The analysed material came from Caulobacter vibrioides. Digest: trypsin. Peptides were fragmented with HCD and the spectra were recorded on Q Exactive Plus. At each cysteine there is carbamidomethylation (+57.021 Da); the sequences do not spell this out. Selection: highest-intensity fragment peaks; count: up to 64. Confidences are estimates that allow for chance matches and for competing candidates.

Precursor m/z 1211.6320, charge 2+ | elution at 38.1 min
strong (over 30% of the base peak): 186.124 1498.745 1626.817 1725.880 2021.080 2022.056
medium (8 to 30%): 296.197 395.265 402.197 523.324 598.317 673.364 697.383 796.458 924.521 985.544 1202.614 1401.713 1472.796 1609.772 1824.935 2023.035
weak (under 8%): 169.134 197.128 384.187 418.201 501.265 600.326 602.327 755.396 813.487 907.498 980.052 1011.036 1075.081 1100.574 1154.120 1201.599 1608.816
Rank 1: DTGKPVVVQPAETDAQIAALNER
Estimated confidence: high, 99%
Not ruled out: none
Modified residues: none | Precursor mass error: -0.2 ppm | Matched intensity: 86% | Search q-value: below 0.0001 | Source protein: Cell division coordinator CpoB (ybgF, A0A0H3CBB8) | Residues: 58-80 | Taxon: Caulobacter vibrioides | Neutral mass: 2421.249 Da | Residues whose order the peaks leave open: T2-G3, P5-V6, A11-E12, A15-I17, A19-L20, N21-R23
Labelled peaks: {"int. PV-CO": 169.13, "int. GK": 186.12, "int. PV": 197.13, "int. PVV": 296.20, "b4-H2O": 384.19, "int. PVVV": 395.27, "b4": 402.20, "y3": 418.20, "int. PVVVQ": 523.32, "b6": 598.32, "y5": 602.33, "y6": 673.36, "b7": 697.38, "b8": 796.46, "b9-NH3": 907.50, "b9": 924.52, "y9": 985.54, "y19^2+": 1011.04, "y20^2+": 1075.08, "y10": 1100.57, "y22^2+": 1154.12, "y11": 1201.60, "precursor-H2O^2+": 1202.61, "y13": 1401.71, "y14": 1498.75, "y15-H2O": 1608.82, "y15-NH3": 1609.77, "y15": 1626.82, "y16": 1725.88, "y17": 1824.94, "y19": 2021.08}